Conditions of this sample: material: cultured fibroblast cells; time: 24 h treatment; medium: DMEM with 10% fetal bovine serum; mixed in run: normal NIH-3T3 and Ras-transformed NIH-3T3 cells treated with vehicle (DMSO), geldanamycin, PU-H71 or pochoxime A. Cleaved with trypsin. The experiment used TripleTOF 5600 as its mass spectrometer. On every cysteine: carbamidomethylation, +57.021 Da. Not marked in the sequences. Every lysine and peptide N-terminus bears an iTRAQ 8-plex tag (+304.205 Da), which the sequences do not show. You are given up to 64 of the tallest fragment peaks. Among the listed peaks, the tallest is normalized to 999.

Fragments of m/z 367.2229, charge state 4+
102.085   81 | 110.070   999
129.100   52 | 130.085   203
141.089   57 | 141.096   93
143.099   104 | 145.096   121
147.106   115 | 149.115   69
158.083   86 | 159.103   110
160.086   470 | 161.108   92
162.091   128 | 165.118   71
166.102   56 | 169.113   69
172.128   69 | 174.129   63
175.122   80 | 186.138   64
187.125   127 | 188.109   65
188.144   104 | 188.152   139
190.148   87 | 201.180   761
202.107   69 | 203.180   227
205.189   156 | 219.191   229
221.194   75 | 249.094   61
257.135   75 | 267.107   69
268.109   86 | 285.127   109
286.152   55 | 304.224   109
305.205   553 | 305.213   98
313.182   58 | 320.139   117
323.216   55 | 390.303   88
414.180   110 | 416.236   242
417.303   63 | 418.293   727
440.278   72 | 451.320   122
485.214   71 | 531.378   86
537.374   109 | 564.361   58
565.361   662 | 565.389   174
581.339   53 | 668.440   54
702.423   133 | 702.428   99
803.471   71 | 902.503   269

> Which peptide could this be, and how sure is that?
* IFHEALK: 0.90

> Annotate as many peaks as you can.
110.070: imm. H
305.213: tag ion
390.303: a1
414.180: int(FHE)
416.236: b4^2+
418.293: b1
451.320: y1
485.214: int(FHEA)
537.374: a2
565.361: b2
702.423: b3
902.503: b5

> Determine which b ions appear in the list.
b1, b2, b3, b4 and b5.

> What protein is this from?
Small ribosomal subunit protein uS7m (Mrps7, Q80X85), residues 144 to 150.

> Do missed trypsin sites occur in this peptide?
Missed cleavages: none.